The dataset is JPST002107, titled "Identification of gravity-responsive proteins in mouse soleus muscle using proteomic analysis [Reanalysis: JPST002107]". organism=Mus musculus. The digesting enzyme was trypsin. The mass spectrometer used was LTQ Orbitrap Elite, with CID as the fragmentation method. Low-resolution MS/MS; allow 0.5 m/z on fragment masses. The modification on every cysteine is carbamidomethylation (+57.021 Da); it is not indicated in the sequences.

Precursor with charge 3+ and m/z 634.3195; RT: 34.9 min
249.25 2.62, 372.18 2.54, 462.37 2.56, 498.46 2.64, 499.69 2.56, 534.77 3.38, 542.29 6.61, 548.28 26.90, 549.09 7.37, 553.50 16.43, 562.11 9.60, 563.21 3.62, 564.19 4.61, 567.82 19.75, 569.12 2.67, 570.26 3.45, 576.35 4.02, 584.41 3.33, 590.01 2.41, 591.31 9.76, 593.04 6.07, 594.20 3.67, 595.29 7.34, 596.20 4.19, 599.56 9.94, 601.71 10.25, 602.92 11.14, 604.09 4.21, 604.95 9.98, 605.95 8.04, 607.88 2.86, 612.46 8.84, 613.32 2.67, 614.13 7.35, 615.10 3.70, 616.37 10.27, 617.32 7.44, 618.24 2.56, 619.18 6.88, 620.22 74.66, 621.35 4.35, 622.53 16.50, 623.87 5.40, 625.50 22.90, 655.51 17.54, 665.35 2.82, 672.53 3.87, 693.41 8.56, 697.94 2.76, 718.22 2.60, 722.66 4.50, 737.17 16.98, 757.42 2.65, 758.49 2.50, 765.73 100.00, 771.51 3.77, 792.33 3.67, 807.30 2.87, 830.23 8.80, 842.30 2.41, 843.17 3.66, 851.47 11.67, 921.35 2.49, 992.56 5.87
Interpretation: [+43.0058]-SIKGYTLPPHCSRGER (confidence 0.80); else SIK[+43.0058]GYTLPPHCSRGER (confidence 0.05)
The site of the modification is ambiguous.
Organism: Mus musculus
Neutral mass: 1899.937 Da
Labelled peaks for the first candidate:
548.28 → y9++
604.95 → y10++ +L
655.51 → y11++ +T
737.17 → y12++ +Y
765.73 → y13++ +G
553.50 → y14+++ +K
591.31 → y15+++ +I
372.18 → b3 +[+43.0058]-SIK
693.41 → b6 +GYT